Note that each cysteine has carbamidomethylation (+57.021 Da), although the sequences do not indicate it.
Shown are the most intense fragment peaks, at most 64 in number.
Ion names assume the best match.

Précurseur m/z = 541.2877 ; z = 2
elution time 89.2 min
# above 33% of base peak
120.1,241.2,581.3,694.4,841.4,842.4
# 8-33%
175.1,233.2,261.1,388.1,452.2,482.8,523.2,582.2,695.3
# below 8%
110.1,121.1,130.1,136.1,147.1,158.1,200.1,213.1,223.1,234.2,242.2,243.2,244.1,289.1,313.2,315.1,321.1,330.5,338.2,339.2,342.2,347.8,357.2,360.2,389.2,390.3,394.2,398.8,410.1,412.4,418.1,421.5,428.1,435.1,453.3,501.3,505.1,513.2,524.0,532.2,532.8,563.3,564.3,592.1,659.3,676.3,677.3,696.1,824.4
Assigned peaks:
- F immonium, 120.1
- Y immonium, 136.1
- y1, 175.1
- a2, 213.1
- b2-H2O, 223.1
- b2, 241.2
- y2-NH3, 321.1
- y2, 338.2
- a3, 360.2
- b3, 388.1
- b3 M+1, 389.2
- y3, 452.2
- y3 M+1, 453.3
- b4, 501.3
- y4-H2O, 563.3
- y4, 581.3
- y4 M+1, 582.2
- y5-H2O, 676.3
- y5, 694.4
- y5 M+1, 695.3
- y6-NH3, 824.4
- y6, 841.4
- y6 M+1, 842.4
Top hit: [Formyl]-VIFLENYR
Estimated probability: 85%
Other contenders: anything else (prob. 15%)
PTMs: formylation on the N-terminus; Elemental formula: C51H76N12O14; Neutral mass: 1080.561 Da; Order taken from the database: V1-I2

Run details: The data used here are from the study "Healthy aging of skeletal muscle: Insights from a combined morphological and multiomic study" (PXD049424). This sample is of Homo sapiens origin. Experimental condition: material: skeletal muscle biopsy; clinical group: healthy (no neuromuscular disorder); extract: whole tissue protein lysate, tryptic digest. The protease here was trypsin. Spectra from Orbitrap Fusion Lumos, fragmentation method HCD. Low-resolution MS/MS; allow 0.5 m/z on fragment masses.